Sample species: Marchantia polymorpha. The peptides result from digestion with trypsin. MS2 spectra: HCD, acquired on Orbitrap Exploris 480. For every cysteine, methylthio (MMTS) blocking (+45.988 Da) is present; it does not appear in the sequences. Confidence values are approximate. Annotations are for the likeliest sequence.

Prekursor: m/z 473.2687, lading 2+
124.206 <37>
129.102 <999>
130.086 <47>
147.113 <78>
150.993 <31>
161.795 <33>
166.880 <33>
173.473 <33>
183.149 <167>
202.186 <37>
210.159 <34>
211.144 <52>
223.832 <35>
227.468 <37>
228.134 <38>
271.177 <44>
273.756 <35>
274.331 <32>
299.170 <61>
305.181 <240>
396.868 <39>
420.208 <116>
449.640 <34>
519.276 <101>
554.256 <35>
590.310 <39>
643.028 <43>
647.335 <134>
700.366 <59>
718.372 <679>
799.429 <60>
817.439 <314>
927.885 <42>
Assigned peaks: 147.113: y1 +K; 305.181: y3 +GT; 420.208: y4 +N[+0.9840]; 519.276: y5 +V; 590.310: y6 +A; 647.335: y7 +G; 718.372: y8 +A; 817.439: y9 +V; 799.429: b9; 129.102: y1-H2O; 130.086: y1-NH3; 700.366: y8-H2O; 210.159: b2-H2O; 211.144: b2-NH3; 228.134: int(VAG); 299.170: int(VAGA)
Top hit: KVAGAVN[+0.9840]GTK
Assignment confidence: 0.99
Modifications: deamidation on N7
Calculated monoisotopic mass: 944.5291 Da
Mass error: -6.6 ppm
Explained intensity: 80%
Bond coverage: 8 of 9
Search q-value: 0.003
Protein match: 3'-phosphate/5'-hydroxy nucleic acid ligase (AXG93_93s1330, A0A176WT43)
Taxon: Marchantia polymorpha